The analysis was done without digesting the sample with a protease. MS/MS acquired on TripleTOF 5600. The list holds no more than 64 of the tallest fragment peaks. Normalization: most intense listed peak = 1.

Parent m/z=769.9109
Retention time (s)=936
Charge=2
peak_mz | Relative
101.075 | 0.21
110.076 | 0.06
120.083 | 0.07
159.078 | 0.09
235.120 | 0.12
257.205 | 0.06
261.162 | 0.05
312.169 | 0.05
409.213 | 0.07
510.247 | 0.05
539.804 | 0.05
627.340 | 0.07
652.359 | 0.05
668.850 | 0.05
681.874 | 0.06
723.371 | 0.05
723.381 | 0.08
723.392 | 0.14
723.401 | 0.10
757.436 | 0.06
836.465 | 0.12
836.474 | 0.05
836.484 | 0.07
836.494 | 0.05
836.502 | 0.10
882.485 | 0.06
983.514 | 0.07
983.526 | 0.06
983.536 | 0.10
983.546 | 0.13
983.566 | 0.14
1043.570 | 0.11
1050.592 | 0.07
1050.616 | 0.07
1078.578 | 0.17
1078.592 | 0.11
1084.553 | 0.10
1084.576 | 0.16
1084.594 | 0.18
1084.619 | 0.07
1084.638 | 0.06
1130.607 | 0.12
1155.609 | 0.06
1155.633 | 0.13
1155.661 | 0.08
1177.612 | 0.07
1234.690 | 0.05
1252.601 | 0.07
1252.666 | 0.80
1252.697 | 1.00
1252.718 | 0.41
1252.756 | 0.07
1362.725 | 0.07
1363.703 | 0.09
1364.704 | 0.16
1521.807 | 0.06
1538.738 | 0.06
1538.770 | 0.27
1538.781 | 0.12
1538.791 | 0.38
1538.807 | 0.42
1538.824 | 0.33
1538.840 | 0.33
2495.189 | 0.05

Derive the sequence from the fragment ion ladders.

Precursor: m/z 769.9109; charge: 2+; neutral mass: 1537.807 Da.

Reading the y ions from the C-terminus, with water plus a proton (19.018) as the start:
y(n) 312.169: +293.151 = a gap that may be H + R (this step gives no order)
y(n) 409.213: +97.044 = P
y(n) 652.359: +243.146 = a gap that may be R + S (this step gives no order)
y(n) 723.392: +71.033 = A
y(n) 836.474: +113.082 = L/I
y(n) 983.546: +147.072 = F
y(n) 1084.594: +101.048 = T
y(n) 1155.633: +71.039 = A
y(n) 1252.666: +97.033 = P
Gap from the last y ion to MH+: 286.15 = a gap that this step does not resolve

b-ion ladder, read starting at the N-terminus, from a single proton (1.007):
b2 159.078: +158.071 = a gap that may be A + S, or G + T (this step gives no order)
b(n) 1043.570: +884.492 = a gap that this step does not resolve
b(n) 1130.607: +87.037 = S
b(n) 1364.704: +234.097 = a gap that may be A + Y, or F + S, or H + P (this step gives no order)
Gap from the last b ion to MH+ - H2O: 156.10 = a gap that may be R, or G + V (this step gives no order)

The complement of y 1252.666 lies 128.08 from b 159.078: Q
The complement of y 652.359 lies 156.11 from b 1043.570: R
The complement of y 312.169 lies 137.05 from b 1364.704: H

Result: <158.071>QPATFLARSPH<156.10>, incomplete where a mass is shown. Leu and Ile weigh the same, so both are written L.

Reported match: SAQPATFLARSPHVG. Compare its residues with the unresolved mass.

- SA: calculated 158.069, observed 158.071
- VG: calculated 156.090, observed 156.10
Peptide mass: 1537.800 Da (calculated).

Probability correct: 0.99
Matched peaks: 120.083 (F immonium); 159.078 (b2); 312.169 (y3); 409.213 (y4); 652.359 (y6); 681.874 (y13-H2O++); 723.381 (b14-H2O++); 723.392 (y7); 836.474 (y8); 983.546 (y9); 1043.570 (b10); 1084.594 (y10); 1130.607 (b11); 1155.633 (y11); 1234.690 (y12-H2O); 1252.666 (y12); 1362.725 (y13-H2O); 1363.703 (y13-NH3); 1364.704 (b13); 1538.807 (parent)